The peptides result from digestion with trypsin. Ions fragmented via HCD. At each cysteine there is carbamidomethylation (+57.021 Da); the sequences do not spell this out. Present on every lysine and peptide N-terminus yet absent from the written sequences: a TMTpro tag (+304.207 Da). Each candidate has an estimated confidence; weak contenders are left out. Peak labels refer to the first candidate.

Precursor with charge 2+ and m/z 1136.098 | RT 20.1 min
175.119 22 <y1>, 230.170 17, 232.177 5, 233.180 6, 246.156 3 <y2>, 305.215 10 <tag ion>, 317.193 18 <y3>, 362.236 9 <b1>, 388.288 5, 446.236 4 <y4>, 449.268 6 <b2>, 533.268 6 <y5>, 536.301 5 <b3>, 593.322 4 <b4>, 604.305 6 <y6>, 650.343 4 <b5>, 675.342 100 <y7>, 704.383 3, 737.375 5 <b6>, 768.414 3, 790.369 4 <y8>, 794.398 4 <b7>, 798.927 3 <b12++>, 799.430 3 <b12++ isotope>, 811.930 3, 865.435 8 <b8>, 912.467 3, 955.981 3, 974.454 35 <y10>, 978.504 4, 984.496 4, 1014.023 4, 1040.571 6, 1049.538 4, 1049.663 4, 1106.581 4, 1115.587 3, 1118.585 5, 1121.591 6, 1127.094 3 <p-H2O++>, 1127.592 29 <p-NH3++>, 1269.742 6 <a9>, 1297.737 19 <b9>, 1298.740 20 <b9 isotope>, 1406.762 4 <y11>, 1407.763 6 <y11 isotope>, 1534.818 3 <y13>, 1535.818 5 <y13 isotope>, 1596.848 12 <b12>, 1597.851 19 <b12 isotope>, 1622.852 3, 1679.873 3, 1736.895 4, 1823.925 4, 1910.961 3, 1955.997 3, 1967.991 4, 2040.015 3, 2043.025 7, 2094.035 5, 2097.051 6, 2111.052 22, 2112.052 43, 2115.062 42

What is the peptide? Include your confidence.
GSSGGSGAKPSDAASEAAR - 99%